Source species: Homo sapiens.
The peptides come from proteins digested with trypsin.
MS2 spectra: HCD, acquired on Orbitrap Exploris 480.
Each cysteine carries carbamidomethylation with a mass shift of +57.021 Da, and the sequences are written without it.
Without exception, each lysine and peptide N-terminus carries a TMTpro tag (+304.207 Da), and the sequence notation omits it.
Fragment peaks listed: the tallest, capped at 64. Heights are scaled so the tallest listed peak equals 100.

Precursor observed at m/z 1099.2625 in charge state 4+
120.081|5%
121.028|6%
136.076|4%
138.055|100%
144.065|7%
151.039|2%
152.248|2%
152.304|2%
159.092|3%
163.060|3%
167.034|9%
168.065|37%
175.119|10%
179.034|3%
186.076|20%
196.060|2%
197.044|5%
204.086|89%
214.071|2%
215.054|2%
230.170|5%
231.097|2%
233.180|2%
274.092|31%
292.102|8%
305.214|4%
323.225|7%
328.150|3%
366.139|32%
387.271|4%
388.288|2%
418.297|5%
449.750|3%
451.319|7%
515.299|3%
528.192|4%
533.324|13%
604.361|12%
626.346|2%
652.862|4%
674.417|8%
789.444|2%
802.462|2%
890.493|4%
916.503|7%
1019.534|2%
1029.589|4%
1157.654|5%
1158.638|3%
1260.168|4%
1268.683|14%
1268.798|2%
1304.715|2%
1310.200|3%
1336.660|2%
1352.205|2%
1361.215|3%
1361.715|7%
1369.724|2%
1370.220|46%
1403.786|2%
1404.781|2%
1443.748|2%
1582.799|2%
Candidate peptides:
  LDAPTNLQFVNETDSTVLVR plus an N-glycan near 1858 Da; its composition is open (fairly high)
Matched peaks:
120.081|5% "immonium F"
121.028|6% "unknown"
136.076|4% "unknown"
138.055|100% "ox HexNAc fragment"
144.065|7% "ox HexNAc fragment"
151.039|2% "unknown"
152.248|2% "unknown"
152.304|2% "unknown"
159.092|3% "unknown"
163.060|3% "unknown"
167.034|9% "unknown"
168.065|37% "ox HexNAc-2H2O"
175.119|10% "y1"
179.034|3% "unknown"
186.076|20% "ox HexNAc-H2O"
196.060|2% "unknown"
197.044|5% "unknown"
204.086|89% "ox HexNAc"
214.071|2% "unknown"
215.054|2% "unknown"
230.170|5% "unknown"
231.097|2% "ET internal"
233.180|2% "unknown"
274.092|31% "unknown"
292.102|8% "unknown"
305.214|4% "cleaved tag"
323.225|7% "unknown"
328.150|3% "unknown"
366.139|32% "ox HexHexNAc"
387.271|4% "y3"
388.288|2% "unknown"
418.297|5% "b1"
449.750|3% "unknown"
451.319|7% "unknown"
515.299|3% "unknown"
528.192|4% "ox Hex2HexNAc"
533.324|13% "b2"
604.361|12% "b3"
626.346|2% "unknown"
652.862|4% "unknown"
674.417|8% "y6"
789.444|2% "y7"
802.462|2% "b5"
890.493|4% "y8"
916.503|7% "b6"
1019.534|2% "y9"
1029.589|4% "b7"
1157.654|5% "b8"
1158.638|3% "unknown"
1260.168|4% "unknown"
1268.683|14% "Y0++"
1268.798|2% "unknown"
1304.715|2% "b9"
1310.200|3% "unknown"
1336.660|2% "unknown"
1352.205|2% "unknown"
1361.215|3% "unknown"
1361.715|7% "y12-H2O"
1369.724|2% "unknown"
1370.220|46% "Y1++"
1403.786|2% "b10"
1404.781|2% "b10 13C"
1443.748|2% "unknown"
1582.799|2% "unknown"